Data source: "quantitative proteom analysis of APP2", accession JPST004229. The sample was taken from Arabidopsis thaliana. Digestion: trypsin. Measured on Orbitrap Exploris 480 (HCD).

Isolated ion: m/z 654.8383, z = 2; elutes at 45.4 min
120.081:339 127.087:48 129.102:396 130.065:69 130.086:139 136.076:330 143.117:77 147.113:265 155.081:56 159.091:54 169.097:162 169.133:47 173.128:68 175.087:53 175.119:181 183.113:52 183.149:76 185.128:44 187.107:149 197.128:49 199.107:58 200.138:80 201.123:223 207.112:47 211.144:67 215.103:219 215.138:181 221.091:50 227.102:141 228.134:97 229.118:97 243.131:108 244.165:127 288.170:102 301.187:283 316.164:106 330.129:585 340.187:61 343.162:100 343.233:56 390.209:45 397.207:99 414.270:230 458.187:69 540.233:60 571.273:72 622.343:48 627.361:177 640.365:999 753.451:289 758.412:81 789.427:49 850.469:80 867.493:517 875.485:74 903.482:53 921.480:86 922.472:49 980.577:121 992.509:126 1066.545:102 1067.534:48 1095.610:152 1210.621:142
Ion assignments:
  147.113 y1
  789.427 y7
  903.482 y8
  1066.545 y9
  243.131 b2
  129.102 y1-H2O
  130.086 y1-NH3
  215.138 a2
  136.076 Imm-Y
Putative peptide: IEYNDLVDSIK
Confidence: 90%
Alternative assignments: none found
Mods: none
Formula: C58H93N13O21
Calculated mass: 1307.6609 Da
Mass error: +0.9 ppm
Intensity explained: 18%
Precursor neutral mass: 1307.662 Da
Residues whose order the peaks leave open: I1-E2, D5-I10
Probably co-isolated: VDDLNLPEIGPK/2 at m/z 655.35, with b2 215.103, y2 244.165, y3 301.187, b3 330.129, y4 414.270, y6 640.365, y7 753.451, y8 867.493, y9 980.577, y10 1095.610